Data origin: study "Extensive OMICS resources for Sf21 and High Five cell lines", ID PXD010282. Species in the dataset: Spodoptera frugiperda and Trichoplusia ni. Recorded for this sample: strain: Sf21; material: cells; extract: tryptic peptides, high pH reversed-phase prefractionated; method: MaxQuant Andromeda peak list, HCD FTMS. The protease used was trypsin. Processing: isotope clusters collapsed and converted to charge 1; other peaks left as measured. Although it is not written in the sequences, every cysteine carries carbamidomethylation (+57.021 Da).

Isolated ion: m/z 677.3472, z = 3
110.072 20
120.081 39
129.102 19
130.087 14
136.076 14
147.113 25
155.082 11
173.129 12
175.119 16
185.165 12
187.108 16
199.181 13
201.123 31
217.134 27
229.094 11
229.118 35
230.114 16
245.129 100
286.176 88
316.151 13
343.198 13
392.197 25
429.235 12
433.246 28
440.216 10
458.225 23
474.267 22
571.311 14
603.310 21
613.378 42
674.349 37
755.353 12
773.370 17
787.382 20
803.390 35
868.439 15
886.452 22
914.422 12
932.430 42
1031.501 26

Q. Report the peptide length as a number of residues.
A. Peptide length = 18 residues.

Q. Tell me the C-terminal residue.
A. Lysine [K].

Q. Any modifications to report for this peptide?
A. No reportable modification.

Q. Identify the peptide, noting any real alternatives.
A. LDTQITDVIVEEAENNVK (prob. 99%)

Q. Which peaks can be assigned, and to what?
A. y8 932.43 | y6 674.35 | y7 803.39 | b2 229.12 | a2 201.12 | y9 1031.50 | y1 147.11 | b4 458.23 | b8 886.45 | y4 474.27 | y5 603.31 | b7 787.38 | y1-H2O 129.10 | TQ internal 230.11 | b8-H2O 868.44 | b5 571.31 | y1-NH3 130.09 | y3-NH3 343.20 | TDV internal 316.15 | y8-H2O 914.42 | ITDV internal 429.24 | NN internal 229.09 | b4-H2O 440.22